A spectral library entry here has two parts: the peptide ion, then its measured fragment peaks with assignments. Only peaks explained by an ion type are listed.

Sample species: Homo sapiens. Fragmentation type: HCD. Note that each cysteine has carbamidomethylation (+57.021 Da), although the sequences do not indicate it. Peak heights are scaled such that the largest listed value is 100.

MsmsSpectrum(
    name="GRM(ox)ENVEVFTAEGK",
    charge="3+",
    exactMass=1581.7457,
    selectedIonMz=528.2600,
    mz=np.array([120.081, 129.103, 130.087, 147.113, 186.124, 204.135, 315.167, 333.178, 404.217, 490.211, 505.264, 540.255, 587.232, 604.254, 652.335, 751.401, 768.368, 832.367, 880.445]),
    int=np.array([95, 78, 21, 25, 37, 91, 52, 26, 53, 26, 93, 40, 26, 54, 100, 66, 34, 50, 30]),
    assignment=["imm(F)", "y_1-H2O", "y_1-NH3", "y_1", "y_2-H2O", "y_2", "y_3-H2O", "y_3", "y_4", "b_4", "y_5", "b_5-CH4SO", "b_5-NH3", "b_5", "y_6", "y_7", "b_7-CH4SO", "b_7", "y_8"]
)
Estimated confidence: secure

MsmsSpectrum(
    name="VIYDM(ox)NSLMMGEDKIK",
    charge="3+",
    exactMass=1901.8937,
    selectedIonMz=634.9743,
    mz=np.array([136.076, 147.113, 185.165, 213.161, 564.257, 689.381, 706.833, 764.347, 813.883, 820.424, 845.881, 902.426, 951.470, 952.453, 1064.551]),
    int=np.array([2, 3, 57, 22, 9, 8, 7, 11, 15, 8, 100, 9, 9, 2, 2]),
    assignment=["imm(Y)", "y_1", "a_2", "b_2", "y_14+++", "y_6", "y_12++", "y_13++", "y_14-CH4SO++", "y_7", "y_14++", "y_15++", "y_8", "b_8", "y_9"]
)
Estimated confidence: secure

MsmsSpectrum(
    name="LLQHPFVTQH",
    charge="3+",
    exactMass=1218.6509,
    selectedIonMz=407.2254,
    mz=np.array([110.072, 120.082, 156.078, 199.182, 217.136, 227.177, 242.151, 245.130, 266.127, 267.110, 284.138, 344.199, 379.209, 385.186, 484.254, 573.306, 631.324, 710.370, 728.376]),
    int=np.array([100, 13, 78, 61, 11, 4, 11, 19, 15, 13, 5, 10, 28, 21, 17, 13, 10, 11, 72]),
    assignment=["imm(H)", "imm(F)", "y_1", "a_2", "PF-CO internal", "b_2", "LQ internal", "PF internal", "y_2-H2O", "y_2-NH3", "y_2", "PFV internal", "LQH internal", "y_3", "y_4", "PFVTQ internal", "y_5", "y_6-H2O", "y_6"]
)
Estimated confidence: secure

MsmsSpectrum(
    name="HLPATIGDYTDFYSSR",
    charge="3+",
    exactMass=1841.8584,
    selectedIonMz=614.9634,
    mz=np.array([110.072, 120.082, 136.076, 169.098, 175.120, 187.145, 215.140, 223.156, 251.151, 252.135, 262.153, 270.146, 286.141, 349.185, 419.243, 502.280, 512.249, 520.290, 555.279, 659.318, 774.344, 805.423, 875.392, 1038.461, 1210.501]),
    int=np.array([22, 36, 100, 7, 18, 10, 8, 33, 61, 7, 7, 10, 7, 21, 7, 20, 32, 22, 18, 44, 45, 26, 30, 7, 6]),
    assignment=["imm(H)", "imm(F)", "imm(Y)", "PA internal", "y_1", "TI-CO internal", "TI internal", "a_2", "b_2", "PAT-H2O internal", "y_2", "PAT internal", "IGD internal", "y_3", "b_4", "b_5-H2O", "y_4", "b_5", "PATIGD internal", "y_5", "y_6", "b_8", "y_7", "y_8", "y_10"]
)
Estimated confidence: secure